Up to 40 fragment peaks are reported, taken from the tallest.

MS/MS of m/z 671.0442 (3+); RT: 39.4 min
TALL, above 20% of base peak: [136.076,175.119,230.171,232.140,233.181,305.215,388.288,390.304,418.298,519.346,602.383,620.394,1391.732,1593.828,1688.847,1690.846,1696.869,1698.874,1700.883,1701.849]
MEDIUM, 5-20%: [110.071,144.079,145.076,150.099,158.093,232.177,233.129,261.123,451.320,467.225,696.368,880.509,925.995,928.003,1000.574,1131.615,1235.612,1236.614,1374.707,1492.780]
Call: [+304.2071]-ITTPYMTK[+304.2071]YER
Estimated confidence: 99%
Competing matches: nothing close
Modified residues: a TMTpro tag on the N-terminus and a TMTpro tag on K8 | Chemical formula: C79[13C]14H149N17[15N]4O25S | Monoisotopic mass: 2010.1105 Da | Explained intensity: 59% | Bonds covered: 7 of 10 | Measured neutral mass: 2010.111 Da | Order taken from the database: P4-Y5, T7-K8, Y9-E10
Fragment ions:
m/z 136.08: immonium Y
m/z 158.09: y1-17
m/z 175.12: y1
m/z 233.13: internal PY-28
m/z 261.12: internal PY
m/z 305.22: cleaved tag
m/z 390.30: a1
m/z 418.30: b1
m/z 467.23: y3
m/z 519.35: b2
m/z 602.38: b3-18
m/z 620.39: b3
m/z 696.37: y8(2+)
m/z 880.51: b5
m/z 1000.57: y5
m/z 1131.62: y6
m/z 1374.71: y8-17
m/z 1391.73: y8
m/z 1492.78: y9
m/z 1593.83: y10

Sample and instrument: The sample is from Homo sapiens. Sample details: strain: LNCaP; material: nuclear lysate. Proteolysis: trypsin. The mass spectrometer used was Orbitrap Exploris 480, with HCD as the fragmentation method.